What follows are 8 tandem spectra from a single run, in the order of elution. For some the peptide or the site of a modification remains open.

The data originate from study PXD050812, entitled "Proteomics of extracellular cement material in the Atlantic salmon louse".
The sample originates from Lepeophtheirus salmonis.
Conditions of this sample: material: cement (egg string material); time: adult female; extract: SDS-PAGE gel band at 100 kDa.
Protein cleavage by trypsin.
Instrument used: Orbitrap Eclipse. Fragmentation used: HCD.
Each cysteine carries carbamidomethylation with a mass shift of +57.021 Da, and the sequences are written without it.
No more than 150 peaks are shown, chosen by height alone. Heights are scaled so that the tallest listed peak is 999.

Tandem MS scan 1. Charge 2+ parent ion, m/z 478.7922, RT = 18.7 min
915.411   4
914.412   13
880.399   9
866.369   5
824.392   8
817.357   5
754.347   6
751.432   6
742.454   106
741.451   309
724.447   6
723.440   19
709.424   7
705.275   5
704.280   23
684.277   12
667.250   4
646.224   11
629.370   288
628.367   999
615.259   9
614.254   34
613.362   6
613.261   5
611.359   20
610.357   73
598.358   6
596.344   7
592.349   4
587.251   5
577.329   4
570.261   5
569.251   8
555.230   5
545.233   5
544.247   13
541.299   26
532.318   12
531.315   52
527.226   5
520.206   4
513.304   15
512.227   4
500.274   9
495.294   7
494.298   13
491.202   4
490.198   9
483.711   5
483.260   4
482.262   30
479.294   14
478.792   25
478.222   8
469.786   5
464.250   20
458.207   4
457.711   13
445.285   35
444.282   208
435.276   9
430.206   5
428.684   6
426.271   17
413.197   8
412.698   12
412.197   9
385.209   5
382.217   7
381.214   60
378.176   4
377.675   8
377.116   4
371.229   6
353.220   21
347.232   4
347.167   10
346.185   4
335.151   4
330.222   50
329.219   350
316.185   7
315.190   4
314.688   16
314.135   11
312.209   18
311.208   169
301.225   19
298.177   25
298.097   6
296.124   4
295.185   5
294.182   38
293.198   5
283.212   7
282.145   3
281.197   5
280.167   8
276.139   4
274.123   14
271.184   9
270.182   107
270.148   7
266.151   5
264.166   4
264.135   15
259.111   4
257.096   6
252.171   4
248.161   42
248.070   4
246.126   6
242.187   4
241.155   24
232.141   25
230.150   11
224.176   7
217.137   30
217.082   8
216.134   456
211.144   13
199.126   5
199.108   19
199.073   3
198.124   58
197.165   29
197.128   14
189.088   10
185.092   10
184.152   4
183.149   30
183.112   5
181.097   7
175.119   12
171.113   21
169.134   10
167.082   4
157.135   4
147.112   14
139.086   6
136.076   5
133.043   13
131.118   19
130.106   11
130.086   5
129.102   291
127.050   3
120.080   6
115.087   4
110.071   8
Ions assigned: 628.37 (y6); 216.13 (b2); 329.22 (b3); 741.45 (y7); 129.10 (y1-H2O); 629.37 (y6 isotope); 444.28 (y4); 311.21 (b3-H2O); 742.45 (y7 isotope); 610.36 (b6); 381.21 (int. PSPV); 198.12 (b2-H2O); 531.32 (y5); 330.22 (b3 isotope); 248.16 (y2); 445.29 (y4 isotope); 482.26 (int. PSPVT); 217.14 (b2 isotope); 183.15 (int. IP-CO); 478.79 (parent 2+); 298.18 (int. IPS); 611.36 (b6 isotope); 199.11 (b2-NH3); 723.44 (y7-H2O); 301.23 (a3); 312.21 (b3-H2O isotope); 426.27 (b4); 314.69 (y6 2+); 264.14 (int. PSP-H2O); 513.30 (b5); 197.13 (int. PV); 479.29 (parent 2+ isotope); 147.11 (y1); 211.14 (int. IP); 532.32 (y5 isotope); 230.15 (y2-H2O); 130.11 (y1-H2O isotope); 169.13 (int. PV-CO); 185.09 (int. PS); 435.28 (y8 2+); 280.17 (int. IPS-H2O); 495.29 (b5-H2O); 709.42 (b7); 382.22 (int. PSPV isotope); 724.45 (y7-H2O isotope); 371.23 (y7 2+); 199.13 (b2-H2O isotope); 130.09 (y1-NH3); 385.21 (int. SPVT); 469.79 (parent-H2O 2+); 167.08 (int. PS-H2O); 592.35 (b6-H2O); 242.19 (int. KI); 315.19 (y6 2+ isotope); 347.23 (y3); 184.15 (int. IP-CO isotope); 282.15 (int. PSP)
First choice: SKIPSPVTK
How sure: near certain, 99%
Lower-ranked matches: none
Monoisotopic mass: 955.5702 Da; Precursor error: -0.4 ppm; Share of listed intensity explained: 81%; Bonds covered: 8 of 8

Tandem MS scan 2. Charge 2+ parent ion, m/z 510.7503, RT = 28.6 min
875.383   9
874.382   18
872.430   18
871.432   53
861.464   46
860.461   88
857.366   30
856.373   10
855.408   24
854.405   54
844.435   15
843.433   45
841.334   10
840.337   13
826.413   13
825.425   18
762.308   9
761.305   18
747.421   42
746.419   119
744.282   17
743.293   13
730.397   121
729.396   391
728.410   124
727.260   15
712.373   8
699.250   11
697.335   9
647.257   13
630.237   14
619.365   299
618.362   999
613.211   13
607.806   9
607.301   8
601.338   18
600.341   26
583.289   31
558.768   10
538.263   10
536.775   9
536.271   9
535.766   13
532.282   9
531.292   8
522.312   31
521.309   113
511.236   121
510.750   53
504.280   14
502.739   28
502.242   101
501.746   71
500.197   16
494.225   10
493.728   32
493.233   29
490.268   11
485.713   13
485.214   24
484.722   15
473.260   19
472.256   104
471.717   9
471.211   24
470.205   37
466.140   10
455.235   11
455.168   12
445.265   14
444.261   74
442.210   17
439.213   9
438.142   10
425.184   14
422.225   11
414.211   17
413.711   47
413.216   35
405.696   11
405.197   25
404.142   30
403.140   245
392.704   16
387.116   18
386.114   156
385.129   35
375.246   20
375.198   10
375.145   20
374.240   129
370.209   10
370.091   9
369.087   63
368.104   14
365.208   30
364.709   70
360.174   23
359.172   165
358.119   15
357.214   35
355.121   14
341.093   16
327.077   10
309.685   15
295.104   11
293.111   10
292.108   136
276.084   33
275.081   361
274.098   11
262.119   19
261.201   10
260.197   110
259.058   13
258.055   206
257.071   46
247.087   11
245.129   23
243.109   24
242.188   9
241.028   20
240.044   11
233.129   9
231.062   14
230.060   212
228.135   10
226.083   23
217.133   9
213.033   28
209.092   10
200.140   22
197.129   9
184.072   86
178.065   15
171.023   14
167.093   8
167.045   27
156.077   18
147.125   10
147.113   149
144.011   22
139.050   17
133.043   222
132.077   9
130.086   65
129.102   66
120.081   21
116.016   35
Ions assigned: 618.36 (y5); 729.40 (y6-NH3); 275.08 (b2); 619.37 (y5 isotope); 403.14 (b3); 133.04 (a1); 258.06 (b2-NH3); 359.17 (int. PFN); 386.11 (b3-NH3); 147.11 (y1); 374.24 (y3); 730.40 (y6-NH3 isotope); 746.42 (y6); 521.31 (y4); 260.20 (y2); 472.26 (int. PFNI); 502.24 (parent-NH3 2+); 860.46 (y7); 501.75 (parent-H2O 2+); 129.10 (y1-H2O); 130.09 (y1-NH3); 510.75 (parent 2+); 861.46 (y7 isotope); 257.07 (b2-H2O); 843.43 (y7-NH3); 747.42 (y6 isotope); 385.13 (b3-H2O); 357.21 (y3-NH3); 276.08 (b2 isotope); 522.31 (y4 isotope); 404.14 (b3 isotope); 857.37 (b7-NH3); 502.74 (parent-NH3 2+ isotope); 243.11 (int. NQ); 360.17 (int. PFN isotope); 245.13 (int. PF); 200.14 (int. NI-CO); 120.08 (imm(F)); 375.15 (a3); 375.25 (y3 isotope); 262.12 (int. FN); 473.26 (int. PFNI isotope); 874.38 (b7); 761.31 (b6); 387.12 (b3-NH3 isotope); 744.28 (b6-NH3); 500.20 (b4); 309.69 (y5 2+); 844.44 (y7-NH3 isotope); 504.28 (y4-NH3); 630.24 (b5-NH3); 647.26 (b5); 259.06 (b2-NH3 isotope); 743.29 (b6-H2O); 422.23 (y7-NH3 2+); 247.09 (a2); 261.20 (y2 isotope); 856.37 (b7-H2O); 228.14 (int. NI); 875.38 (b7 isotope); 242.19 (y2-H2O); 217.13 (int. PF-CO); 762.31 (b6 isotope)
First choice: CNQPFNIK
How sure: near certain, 99%
Lower-ranked matches: none
Monoisotopic mass: 1019.4859 Da; Precursor error: +0.2 ppm; Share of listed intensity explained: 70%; Bonds covered: 7 of 7

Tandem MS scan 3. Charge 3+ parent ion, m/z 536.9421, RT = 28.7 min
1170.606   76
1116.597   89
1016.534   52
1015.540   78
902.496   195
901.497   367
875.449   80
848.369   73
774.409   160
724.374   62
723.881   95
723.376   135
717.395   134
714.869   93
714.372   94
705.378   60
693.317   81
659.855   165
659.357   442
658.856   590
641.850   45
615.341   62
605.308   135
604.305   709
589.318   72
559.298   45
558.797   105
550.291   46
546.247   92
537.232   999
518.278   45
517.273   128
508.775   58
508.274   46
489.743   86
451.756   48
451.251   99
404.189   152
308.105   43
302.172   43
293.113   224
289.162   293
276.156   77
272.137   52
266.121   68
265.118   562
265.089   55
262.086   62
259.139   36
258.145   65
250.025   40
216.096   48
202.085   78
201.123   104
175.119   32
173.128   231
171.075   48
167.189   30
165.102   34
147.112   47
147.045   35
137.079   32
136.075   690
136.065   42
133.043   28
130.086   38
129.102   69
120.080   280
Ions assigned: 136.08 (imm(Y)); 658.86 (y12 2+); 265.12 (a2); 659.36 (y12 2+ isotope); 901.50 (y8); 173.13 (int. SL-CO); 293.11 (b2); 902.50 (y8 isotope); 659.86 (y12 2+ 2nd isotope); 723.38 (y13 2+); 558.80 (y10 2+); 201.12 (int. SL); 451.25 (y8 2+); 723.88 (y13 2+ isotope); 714.37 (y13-H2O 2+); 714.87 (y13-H2O 2+ isotope); 1116.60 (y10); 1015.54 (y9); 276.16 (y2); 589.32 (y5); 129.10 (y1-H2O); 266.12 (a2 isotope); 258.15 (y2-H2O); 615.34 (y11 2+); 508.78 (y9 2+ isotope); 451.76 (y8 2+ isotope); 216.10 (int. TN); 147.11 (y1); 508.27 (y9 2+); 559.30 (y10 2+ isotope); 302.17 (int. SLT); 130.09 (y1-NH3); 137.08 (imm(Y) isotope)
First choice: YESLTNPSKLEAEK
How sure: near certain, 99%
Lower-ranked matches: none
Monoisotopic mass: 1607.8043 Da; Precursor error: +0.1 ppm; Share of listed intensity explained: 54%; Bonds covered: 9 of 13

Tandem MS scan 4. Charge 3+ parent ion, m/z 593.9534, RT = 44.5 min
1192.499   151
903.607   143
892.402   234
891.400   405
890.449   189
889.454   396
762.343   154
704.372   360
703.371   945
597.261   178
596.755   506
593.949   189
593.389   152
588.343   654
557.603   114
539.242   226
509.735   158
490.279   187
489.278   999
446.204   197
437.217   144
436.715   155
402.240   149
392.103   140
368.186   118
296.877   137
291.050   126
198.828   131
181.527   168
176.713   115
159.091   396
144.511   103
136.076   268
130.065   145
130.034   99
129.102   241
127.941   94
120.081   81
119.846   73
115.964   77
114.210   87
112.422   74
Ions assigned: 489.28 (y4); 703.37 (y6); 588.34 (y5); 596.76 (b9 2+); 891.40 (b7); 159.09 (imm(W)); 889.45 (y7); 704.37 (y6 isotope); 136.08 (imm(Y)); 892.40 (b7 isotope); 539.24 (b8 2+); 446.20 (b7 2+); 593.95 (parent 3+); 490.28 (y4 isotope); 597.26 (b9 2+ isotope); 436.72 (y7-NH3 2+); 762.34 (b6); 1192.50 (b9); 402.24 (y3); 437.22 (y7-NH3 2+ isotope); 120.08 (imm(F))
First choice: YKEHGFEWDVSNIR
How sure: very likely, 90%
Lower-ranked matches: none
Monoisotopic mass: 1778.8376 Da; Precursor error: +0.4 ppm; Share of listed intensity explained: 72%; Bonds covered: 6 of 13

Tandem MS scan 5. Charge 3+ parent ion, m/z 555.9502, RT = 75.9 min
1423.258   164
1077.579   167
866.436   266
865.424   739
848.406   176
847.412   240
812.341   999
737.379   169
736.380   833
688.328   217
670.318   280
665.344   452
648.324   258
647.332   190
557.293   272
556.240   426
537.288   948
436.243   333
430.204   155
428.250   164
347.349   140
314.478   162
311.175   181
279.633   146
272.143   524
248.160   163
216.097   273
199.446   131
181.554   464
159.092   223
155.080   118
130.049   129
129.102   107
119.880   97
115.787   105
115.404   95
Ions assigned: 537.29 (y5); 736.38 (y7); 865.42 (y8); 665.34 (y6); 436.24 (y4); 670.32 (b6-H2O); 216.10 (b2); 648.32 (y6-NH3); 847.41 (y8-H2O); 688.33 (b6); 647.33 (y6-H2O); 311.18 (b3-H2O); 737.38 (y7 isotope); 428.25 (b4); 248.16 (y2); 129.10 (y1-H2O)
First choice: NTLVEMLEAQTSTTK
How sure: near certain, 99%
Lower-ranked matches: none
Monoisotopic mass: 1664.8291 Da; Precursor error: -0.2 ppm; Share of listed intensity explained: 53%; Bonds covered: 9 of 14

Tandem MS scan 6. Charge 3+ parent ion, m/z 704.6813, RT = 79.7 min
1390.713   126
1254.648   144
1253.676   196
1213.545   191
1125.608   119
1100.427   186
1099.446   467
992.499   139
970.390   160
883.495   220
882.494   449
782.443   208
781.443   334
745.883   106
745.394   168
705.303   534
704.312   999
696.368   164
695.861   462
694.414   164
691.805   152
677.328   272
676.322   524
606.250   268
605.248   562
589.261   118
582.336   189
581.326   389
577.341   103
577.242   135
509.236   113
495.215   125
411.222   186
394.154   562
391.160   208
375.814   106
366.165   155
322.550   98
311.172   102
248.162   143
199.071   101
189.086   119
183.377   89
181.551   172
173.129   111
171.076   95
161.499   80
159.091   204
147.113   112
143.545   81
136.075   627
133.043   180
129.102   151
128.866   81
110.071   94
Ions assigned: 136.08 (imm(Y)); 1099.45 (b9-H2O); 695.86 (y12 2+); 882.49 (y8); 581.33 (y5); 781.44 (y7); 883.50 (y8 isotope); 782.44 (y7 isotope); 159.09 (imm(W)); 1253.68 (y11); 411.22 (y3); 745.39 (y13 2+); 696.37 (y12 2+ isotope); 694.41 (y6); 970.39 (b8-H2O); 129.10 (y1-H2O); 248.16 (y2); 1390.71 (y12); 495.22 (int. VHEE); 189.09 (a2); 509.24 (int. HEEL); 147.11 (y1); 199.07 (b2-H2O); 110.07 (imm(H))
First choice: ESGYWVHEELTSLGLYTK
How sure: near certain, 99%
Lower-ranked matches: none
Monoisotopic mass: 2111.0211 Da; Precursor error: +0.4 ppm; Share of listed intensity explained: 44%; Bonds covered: 10 of 17

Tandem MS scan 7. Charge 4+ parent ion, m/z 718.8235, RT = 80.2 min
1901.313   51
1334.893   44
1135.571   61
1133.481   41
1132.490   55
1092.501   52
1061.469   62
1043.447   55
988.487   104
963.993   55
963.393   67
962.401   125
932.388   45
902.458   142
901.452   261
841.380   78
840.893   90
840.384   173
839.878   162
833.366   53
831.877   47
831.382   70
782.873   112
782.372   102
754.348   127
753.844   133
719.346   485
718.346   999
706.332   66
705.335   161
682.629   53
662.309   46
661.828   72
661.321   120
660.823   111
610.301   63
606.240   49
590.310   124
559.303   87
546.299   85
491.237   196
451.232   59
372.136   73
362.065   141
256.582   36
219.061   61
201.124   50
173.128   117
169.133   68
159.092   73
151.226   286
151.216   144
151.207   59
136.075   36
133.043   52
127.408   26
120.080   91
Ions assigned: 901.45 (y8); 491.24 (y4); 705.34 (y6); 902.46 (y8 isotope); 753.84 (y13 2+); 754.35 (y13 2+ isotope); 962.40 (b9); 590.31 (y5); 173.13 (a2); 988.49 (y9); 120.08 (imm(F)); 372.14 (int. PNC); 706.33 (y6 isotope); 1061.47 (b10); 1135.57 (y10); 451.23 (y8 2+); 1043.45 (b10-H2O); 1132.49 (b11); 833.37 (b8); 133.04 (imm(C(cam))); 201.12 (b2)
First choice: TVTTEEGDEVAFSPNCFSPVDVGVCR
How sure: very likely, 90%
Lower-ranked matches: none
Monoisotopic mass: 2871.2691 Da; Precursor error: -1.5 ppm; Share of listed intensity explained: 34%; Bonds covered: 12 of 25

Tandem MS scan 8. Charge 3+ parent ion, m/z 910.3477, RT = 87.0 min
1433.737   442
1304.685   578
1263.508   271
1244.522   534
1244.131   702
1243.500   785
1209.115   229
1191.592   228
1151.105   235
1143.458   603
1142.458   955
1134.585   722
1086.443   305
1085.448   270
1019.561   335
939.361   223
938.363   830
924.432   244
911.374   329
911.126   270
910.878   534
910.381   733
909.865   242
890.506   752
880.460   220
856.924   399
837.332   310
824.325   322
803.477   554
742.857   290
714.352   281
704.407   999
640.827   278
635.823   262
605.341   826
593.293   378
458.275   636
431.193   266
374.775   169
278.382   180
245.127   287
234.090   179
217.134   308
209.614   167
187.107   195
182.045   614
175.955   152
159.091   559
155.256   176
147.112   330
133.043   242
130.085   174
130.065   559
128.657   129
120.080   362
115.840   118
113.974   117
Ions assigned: 1142.46 (y9); 938.36 (y7); 1243.50 (y10); 1143.46 (y9 isotope); 159.09 (imm(W)); 120.08 (imm(F)); 147.11 (y1); 824.33 (y6); 837.33 (b7); 1086.44 (y8 isotope); 1085.45 (y8); 133.04 (imm(C(cam))); 939.36 (y7 isotope); 130.09 (y1-NH3)
First choice: DM(+15.99)PFGCICMDGWTGFNCDECIK
How sure: likely, 65%
Lower-ranked matches: DMPFGCICM(+15.99)DGWTGFNCDECIK [long shot, 25%]
The site of the modification is ambiguous.